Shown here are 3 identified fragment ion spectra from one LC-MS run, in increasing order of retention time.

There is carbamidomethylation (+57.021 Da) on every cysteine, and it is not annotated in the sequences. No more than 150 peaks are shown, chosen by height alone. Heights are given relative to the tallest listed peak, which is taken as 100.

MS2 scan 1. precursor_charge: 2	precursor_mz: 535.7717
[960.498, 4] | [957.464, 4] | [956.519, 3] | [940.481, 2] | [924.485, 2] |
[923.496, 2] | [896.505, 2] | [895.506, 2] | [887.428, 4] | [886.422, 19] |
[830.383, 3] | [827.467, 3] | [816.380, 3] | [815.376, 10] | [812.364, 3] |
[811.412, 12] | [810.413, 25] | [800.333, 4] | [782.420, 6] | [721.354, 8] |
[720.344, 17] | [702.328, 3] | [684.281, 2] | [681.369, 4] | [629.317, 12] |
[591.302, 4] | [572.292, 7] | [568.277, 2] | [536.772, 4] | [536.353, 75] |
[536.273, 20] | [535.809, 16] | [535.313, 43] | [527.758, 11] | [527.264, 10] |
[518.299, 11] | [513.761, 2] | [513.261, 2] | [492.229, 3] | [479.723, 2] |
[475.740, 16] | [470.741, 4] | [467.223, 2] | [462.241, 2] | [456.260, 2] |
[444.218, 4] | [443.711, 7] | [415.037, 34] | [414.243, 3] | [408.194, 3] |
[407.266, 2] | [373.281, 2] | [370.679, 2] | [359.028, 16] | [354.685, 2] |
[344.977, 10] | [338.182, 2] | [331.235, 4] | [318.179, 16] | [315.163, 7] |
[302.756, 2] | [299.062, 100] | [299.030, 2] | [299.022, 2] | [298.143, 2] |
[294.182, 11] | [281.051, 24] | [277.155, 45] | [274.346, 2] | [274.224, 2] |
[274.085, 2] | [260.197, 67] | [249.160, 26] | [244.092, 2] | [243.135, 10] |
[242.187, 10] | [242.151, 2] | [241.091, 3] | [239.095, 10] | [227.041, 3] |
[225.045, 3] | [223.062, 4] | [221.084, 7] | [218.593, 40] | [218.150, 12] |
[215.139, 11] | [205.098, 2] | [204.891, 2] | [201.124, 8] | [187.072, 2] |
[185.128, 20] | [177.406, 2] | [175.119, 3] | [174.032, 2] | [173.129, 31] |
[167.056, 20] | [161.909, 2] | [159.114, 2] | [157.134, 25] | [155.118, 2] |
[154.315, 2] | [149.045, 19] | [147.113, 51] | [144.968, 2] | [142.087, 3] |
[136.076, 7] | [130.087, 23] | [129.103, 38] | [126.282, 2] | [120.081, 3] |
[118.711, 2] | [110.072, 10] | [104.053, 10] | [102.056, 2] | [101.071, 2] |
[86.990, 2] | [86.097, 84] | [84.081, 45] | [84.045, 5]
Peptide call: LAAGEGPHYR (99%)
Calculated monoisotopic mass: 1069.5305 Da
Precursor mass error: -1.5 ppm
Peaks accounted for:
84.05: imm. E-H2O
86.10: imm. L/I
102.06: imm. E
110.07: imm. H
136.08: imm. Y
157.13: a2
175.12: y1
185.13: b2
244.09: int GEG
315.16: y5^2
338.18: y2
370.68: y6-H2O^2
408.19: y7^2
443.71: y8^2
527.26: parent-NH3^2
572.29: y4
629.32: y5
815.38: y7
816.38: y7 isotope
886.42: y8
887.43: y8 isotope
957.46: y9

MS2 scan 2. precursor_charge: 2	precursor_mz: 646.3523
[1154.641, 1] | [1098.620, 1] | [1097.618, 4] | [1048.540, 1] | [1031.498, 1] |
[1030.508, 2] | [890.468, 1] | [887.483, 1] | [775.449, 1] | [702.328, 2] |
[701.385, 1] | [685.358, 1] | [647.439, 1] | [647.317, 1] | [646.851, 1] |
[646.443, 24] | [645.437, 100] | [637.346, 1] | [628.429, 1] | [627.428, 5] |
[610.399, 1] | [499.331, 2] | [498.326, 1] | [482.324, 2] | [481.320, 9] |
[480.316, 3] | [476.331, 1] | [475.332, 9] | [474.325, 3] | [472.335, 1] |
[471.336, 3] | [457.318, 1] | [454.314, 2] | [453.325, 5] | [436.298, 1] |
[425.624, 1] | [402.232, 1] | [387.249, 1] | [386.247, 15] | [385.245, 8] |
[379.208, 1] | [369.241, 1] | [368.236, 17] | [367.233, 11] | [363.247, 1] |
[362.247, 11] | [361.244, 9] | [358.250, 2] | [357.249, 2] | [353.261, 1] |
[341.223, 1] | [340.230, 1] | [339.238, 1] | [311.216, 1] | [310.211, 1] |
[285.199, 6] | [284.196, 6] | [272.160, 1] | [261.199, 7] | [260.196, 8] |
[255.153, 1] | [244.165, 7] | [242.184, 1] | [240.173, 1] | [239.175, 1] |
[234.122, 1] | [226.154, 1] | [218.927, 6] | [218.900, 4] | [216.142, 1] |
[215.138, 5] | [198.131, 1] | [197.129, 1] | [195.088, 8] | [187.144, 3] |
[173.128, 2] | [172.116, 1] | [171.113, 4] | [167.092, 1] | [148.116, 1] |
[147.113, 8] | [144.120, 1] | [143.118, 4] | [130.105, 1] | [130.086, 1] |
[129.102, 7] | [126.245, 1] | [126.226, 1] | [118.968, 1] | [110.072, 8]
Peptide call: HGPLSVAIDASPK (99%)
Calculated monoisotopic mass: 1290.6932 Da
Precursor mass error: -2.4 ppm
Source protein: 26-29kD-proteinase (CtsK1, Q9V3U6)
Protein positions: 461-473
Peaks accounted for:
110.07: imm. H
129.10: y1-H2O
130.09: y1-NH3
130.11: y1-H2O isotope
147.11: y1
148.12: y1 isotope
167.09: a2
195.09: b2
226.15: y2-H2O
244.17: y2
402.23: y4
637.35: parent-H2O^2
701.39: y7
775.45: b8
887.48: y9
890.47: b9
1048.54: b11
1097.62: y11
1098.62: y11 isotope
1154.64: y12

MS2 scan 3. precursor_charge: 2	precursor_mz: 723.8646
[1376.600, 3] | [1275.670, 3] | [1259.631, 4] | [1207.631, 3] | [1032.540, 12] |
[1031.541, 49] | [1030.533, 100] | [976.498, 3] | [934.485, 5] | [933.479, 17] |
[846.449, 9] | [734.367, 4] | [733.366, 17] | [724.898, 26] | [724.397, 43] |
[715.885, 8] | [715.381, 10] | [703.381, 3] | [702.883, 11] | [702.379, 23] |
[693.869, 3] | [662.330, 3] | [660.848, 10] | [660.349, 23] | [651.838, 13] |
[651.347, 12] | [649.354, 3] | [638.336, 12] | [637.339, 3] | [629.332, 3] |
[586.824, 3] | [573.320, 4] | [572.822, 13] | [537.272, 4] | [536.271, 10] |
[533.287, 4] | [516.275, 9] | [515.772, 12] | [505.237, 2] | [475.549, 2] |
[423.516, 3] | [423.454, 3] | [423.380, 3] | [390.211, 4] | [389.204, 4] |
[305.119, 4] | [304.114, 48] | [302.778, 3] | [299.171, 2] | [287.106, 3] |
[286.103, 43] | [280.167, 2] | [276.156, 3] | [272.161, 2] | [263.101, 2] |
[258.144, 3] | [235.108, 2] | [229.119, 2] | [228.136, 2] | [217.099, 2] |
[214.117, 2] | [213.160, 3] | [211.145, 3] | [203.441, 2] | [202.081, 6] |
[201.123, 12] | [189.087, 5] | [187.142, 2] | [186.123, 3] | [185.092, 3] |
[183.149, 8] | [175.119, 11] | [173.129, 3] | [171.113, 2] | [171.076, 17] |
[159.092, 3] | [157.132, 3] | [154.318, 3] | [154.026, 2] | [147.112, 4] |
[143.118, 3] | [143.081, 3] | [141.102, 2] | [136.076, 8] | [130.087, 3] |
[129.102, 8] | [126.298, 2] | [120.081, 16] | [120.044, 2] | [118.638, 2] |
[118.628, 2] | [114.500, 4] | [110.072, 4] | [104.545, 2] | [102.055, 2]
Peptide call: STDLPSLAENMLR (99%)
Calculated monoisotopic mass: 1445.7184 Da
Precursor mass error: -2.6 ppm
Source protein: GH19483p (Dmel\CG9581, Q9W5W7)
Protein positions: 234-246
Peaks accounted for:
102.06: imm. E
171.08: b2-H2O
173.13: int SL-CO
175.12: y1
183.15: int LP-CO
185.09: int PS
189.09: b2
201.12: int SL
211.15: int LP
229.12: int DL
272.16: int SLA
286.10: b3-H2O
287.11: b3-H2O isotope
304.11: b3
305.12: b3 isotope
515.77: y9^2
516.28: y9^2 isotope
533.29: y4
662.33: y5
733.37: y6
734.37: y6 isotope
846.45: y7
933.48: y8
934.49: y8 isotope
1030.53: y9
1031.54: y9 isotope
1032.54: y9 2nd isotope

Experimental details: The sample was prepared from Drosophila melanogaster. The study examines how the CELF family RNA-binding protein Bruno 1 (Bru1) controls myofibril assembly, growth and maturation and a developmental splicing transition in Drosophila indirect flight muscle. Whole-proteome label-free mass spectrometry compared control (w1118) and bru1 mutant (bru1M2) flight muscle at 72 h after puparium formation and in 1-day adults, with 4 biological replicates per genotype, alongside mRNA-Seq. Experimental condition: material: flight muscle. Protease: trypsin. How were the spectra acquired? On Q Exactive HF, using HCD.